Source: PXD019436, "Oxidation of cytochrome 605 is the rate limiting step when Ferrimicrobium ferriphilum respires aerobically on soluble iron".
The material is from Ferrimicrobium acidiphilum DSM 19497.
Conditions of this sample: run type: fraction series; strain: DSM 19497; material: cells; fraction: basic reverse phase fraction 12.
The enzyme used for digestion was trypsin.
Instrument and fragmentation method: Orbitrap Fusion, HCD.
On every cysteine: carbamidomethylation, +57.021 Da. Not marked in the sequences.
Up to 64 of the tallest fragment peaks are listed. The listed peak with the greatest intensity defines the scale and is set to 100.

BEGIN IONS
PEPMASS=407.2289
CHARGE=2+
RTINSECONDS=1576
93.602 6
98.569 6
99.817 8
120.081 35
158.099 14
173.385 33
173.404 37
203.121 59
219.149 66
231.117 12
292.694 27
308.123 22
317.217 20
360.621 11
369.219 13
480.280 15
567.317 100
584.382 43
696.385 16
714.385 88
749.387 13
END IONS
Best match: VFSYGLK, 98%
Modified residues: none
Calculated mass: 812.4432 Da
Precursor mass error: +0.0 ppm
Explained intensity: 56%
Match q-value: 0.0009
Protein: Leucine-binding protein domain-containing protein (FEAC_09740, A0A0D8FYA6)
Protein's organism: Ferrimicrobium acidiphilum
Precursor neutral mass: 812.443 Da
Order not shown by the fragments: G5-K7
Peak identities:
120.08  F immonium
219.15  a(2)
308.12  int. SYG
317.22  y(3)
480.28  y(4)
567.32  y(5)
696.39  y(6)-H2O
714.39  y(6)